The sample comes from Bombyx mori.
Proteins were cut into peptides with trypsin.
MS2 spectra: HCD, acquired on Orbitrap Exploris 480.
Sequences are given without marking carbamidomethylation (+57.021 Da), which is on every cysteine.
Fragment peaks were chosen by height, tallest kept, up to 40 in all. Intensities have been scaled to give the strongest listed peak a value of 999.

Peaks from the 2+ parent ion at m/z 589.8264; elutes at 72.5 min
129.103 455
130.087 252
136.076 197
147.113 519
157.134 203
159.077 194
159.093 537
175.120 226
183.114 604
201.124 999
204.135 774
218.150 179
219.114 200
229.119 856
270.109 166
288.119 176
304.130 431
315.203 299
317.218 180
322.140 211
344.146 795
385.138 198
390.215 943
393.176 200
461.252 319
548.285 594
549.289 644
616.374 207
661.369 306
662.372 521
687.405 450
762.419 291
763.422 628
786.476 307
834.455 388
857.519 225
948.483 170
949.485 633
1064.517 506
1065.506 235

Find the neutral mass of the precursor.
Applying (m/z − 1.00728) × 2 yields 1177.638 Da.

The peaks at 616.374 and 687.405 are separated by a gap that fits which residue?
A gap of 71.031 fits alanine (A), residue mass 71.037.

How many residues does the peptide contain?
The peptide has 12 residues.

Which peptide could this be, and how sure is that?
SSFAVAGEIVAK (0.99)

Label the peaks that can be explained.
y1-H2O = 129.103, y1-NH3 = 130.087, y1 = 147.113, y2-NH3 = 201.124, y2 = 218.150, b3-H2O = 304.130, y3 = 317.218, b3 = 322.140, b4 = 393.176, y6 = 616.374, y7 = 687.405, y8 = 786.476, y9 = 857.519
Probable second peptide in the scan: LDDATLSAWGK, charge 2, m/z 588.80; its peaks: y2 = 204.135, b2 = 229.119, b3 = 344.146, y3 = 390.215, y4 = 461.252, y5 = 548.285, y6 = 661.369, y7 = 762.419, y9 = 948.483